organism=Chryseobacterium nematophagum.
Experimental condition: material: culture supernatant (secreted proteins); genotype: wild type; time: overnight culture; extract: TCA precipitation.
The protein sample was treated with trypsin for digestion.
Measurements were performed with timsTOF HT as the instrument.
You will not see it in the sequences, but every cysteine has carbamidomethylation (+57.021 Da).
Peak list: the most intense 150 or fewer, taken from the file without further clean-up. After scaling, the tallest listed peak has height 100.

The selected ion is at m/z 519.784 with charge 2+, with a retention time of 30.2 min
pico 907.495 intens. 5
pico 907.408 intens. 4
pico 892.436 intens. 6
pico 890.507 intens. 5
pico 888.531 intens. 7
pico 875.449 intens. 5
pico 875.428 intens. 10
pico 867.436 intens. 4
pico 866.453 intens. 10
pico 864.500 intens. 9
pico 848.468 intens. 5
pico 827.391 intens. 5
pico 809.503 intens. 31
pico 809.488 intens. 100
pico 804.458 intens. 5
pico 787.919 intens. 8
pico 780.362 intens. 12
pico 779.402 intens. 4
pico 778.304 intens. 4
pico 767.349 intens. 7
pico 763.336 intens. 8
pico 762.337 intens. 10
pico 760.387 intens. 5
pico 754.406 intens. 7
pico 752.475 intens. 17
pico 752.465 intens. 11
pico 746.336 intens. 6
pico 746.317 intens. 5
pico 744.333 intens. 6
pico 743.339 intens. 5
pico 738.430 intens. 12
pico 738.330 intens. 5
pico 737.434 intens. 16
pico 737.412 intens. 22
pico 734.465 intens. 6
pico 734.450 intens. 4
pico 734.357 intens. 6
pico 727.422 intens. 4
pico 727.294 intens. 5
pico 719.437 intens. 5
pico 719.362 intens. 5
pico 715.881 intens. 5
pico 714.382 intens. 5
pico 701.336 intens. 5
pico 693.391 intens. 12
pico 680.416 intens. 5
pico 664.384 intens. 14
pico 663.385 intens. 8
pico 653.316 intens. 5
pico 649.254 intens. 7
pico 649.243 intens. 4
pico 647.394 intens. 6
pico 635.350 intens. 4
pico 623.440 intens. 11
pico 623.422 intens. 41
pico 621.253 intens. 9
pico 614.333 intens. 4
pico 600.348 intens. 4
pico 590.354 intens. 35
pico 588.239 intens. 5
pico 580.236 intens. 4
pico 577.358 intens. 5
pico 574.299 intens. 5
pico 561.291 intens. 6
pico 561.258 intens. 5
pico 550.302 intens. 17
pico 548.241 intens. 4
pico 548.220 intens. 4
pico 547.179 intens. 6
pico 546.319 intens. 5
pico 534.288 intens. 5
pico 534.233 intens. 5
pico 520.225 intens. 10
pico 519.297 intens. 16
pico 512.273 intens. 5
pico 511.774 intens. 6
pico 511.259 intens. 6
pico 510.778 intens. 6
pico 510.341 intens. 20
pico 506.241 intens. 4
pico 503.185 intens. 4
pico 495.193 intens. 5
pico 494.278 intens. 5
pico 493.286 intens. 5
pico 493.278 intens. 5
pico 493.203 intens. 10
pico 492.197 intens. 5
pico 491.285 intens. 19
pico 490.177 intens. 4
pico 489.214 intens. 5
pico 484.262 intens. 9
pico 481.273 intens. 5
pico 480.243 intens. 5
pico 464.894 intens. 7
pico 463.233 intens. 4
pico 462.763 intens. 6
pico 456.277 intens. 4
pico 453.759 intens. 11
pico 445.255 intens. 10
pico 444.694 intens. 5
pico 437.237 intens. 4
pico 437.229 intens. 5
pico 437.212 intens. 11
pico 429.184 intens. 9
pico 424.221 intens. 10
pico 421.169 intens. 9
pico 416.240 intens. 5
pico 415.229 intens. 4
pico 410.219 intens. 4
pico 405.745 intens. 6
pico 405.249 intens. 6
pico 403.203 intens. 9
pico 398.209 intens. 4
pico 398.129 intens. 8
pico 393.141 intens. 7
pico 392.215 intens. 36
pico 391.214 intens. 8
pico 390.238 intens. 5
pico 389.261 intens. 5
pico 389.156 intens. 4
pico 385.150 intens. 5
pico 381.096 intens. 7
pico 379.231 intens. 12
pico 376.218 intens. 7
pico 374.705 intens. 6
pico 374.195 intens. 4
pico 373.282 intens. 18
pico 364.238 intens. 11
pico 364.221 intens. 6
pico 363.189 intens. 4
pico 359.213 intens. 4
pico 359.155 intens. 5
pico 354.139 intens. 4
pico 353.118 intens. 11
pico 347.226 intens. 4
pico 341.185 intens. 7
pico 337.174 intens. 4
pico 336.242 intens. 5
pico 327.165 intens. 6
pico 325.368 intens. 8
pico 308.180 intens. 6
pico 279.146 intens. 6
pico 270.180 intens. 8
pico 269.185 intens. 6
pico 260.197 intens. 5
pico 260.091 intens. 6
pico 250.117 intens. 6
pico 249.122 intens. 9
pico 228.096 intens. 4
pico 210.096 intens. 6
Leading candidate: DNGEIHLLK - 0.98
Mods: none
Formula: C45H75N13O15
Monoisotopic mass: 1037.5506 Da
Explained intensity: 23%
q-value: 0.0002
Species: Chryseobacterium nematophagum
Precursor neutral mass: 1037.553 Da
Peak assignments: 260.197 (y2); 373.282 (y3); 398.129 (b4-18); 405.249 (y7^2+); 437.212 (int GEIH); 453.759 (y8-17^2+); 493.278 (int EIHL); 510.341 (y4); 510.778 (prec-18^2+); 623.422 (y5); 649.254 (b6-17); 734.465 (y6-18); 752.465 (y6); 762.337 (b7-17); 763.336 (b7-17 13C); 809.488 (y7); 875.428 (b8-17)